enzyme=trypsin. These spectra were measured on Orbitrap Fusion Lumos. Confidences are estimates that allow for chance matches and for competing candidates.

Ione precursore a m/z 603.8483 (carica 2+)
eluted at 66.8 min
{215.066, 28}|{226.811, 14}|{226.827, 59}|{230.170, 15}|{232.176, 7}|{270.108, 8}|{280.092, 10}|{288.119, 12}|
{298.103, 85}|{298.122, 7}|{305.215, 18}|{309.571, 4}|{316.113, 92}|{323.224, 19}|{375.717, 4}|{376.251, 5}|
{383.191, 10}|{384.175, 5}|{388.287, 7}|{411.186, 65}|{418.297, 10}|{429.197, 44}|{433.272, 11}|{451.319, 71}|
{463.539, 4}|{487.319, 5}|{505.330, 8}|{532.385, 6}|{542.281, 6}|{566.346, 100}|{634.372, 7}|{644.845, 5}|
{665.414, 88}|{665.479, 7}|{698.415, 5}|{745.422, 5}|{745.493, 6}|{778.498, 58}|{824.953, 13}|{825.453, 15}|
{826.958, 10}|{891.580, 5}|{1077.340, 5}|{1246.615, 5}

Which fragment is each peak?
y1 +K(tmtpro) = 451.319, y3 +DV = 665.414, y4 +I = 778.498, y5 +I = 891.580, b3 +EGE = 316.113, b4 +I = 429.197, b5 +I = 542.281, b3-H2O = 298.103, b4-H2O = 411.186, a3 = 288.119, intact tag = 305.215

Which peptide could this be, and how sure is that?
EGEIIDVK(tmtpro) - probable; or EGEIIVDK(tmtpro) - unlikely
The order of two neighbouring residues is in doubt.

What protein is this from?
Polyribonucleotide nucleotidyltransferase (pnp, Q6MMS2), residues 671 to 678.